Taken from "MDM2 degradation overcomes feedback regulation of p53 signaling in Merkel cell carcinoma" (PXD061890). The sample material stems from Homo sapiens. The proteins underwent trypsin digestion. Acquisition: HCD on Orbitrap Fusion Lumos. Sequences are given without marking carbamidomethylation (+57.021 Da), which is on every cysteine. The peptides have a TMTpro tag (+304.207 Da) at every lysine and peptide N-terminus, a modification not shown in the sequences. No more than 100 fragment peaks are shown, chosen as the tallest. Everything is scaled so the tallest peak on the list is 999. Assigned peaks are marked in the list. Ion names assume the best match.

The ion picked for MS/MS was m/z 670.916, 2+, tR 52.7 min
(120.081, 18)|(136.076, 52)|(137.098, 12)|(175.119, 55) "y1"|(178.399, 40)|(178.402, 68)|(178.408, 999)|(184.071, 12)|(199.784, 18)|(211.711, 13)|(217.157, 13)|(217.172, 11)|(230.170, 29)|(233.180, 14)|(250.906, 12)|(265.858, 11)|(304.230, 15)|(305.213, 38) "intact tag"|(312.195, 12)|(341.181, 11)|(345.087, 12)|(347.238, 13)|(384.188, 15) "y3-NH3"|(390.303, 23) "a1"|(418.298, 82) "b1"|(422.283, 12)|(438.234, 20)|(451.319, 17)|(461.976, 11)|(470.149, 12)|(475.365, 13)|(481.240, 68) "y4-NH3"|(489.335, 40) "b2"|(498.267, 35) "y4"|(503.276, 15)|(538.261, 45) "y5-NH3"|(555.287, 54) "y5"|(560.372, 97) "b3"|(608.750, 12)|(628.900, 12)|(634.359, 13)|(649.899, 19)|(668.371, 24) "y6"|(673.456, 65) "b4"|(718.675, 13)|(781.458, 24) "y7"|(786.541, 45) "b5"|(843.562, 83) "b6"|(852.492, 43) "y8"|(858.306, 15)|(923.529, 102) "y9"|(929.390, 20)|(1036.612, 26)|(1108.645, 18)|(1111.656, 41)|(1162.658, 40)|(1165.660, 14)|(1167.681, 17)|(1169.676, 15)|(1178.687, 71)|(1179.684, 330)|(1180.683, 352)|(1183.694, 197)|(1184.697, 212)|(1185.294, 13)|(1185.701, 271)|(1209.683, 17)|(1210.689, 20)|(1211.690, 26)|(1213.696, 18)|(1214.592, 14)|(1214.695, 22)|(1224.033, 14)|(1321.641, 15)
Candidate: LAALLGPPER (confidence 0.99)
Mods: only the fixed ones
Calculated monoisotopic mass: 1339.8148 Da
Backbone bonds with an ion: 7 of 9
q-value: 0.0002
Taxon: Homo sapiens
Measured neutral mass: 1339.817 Da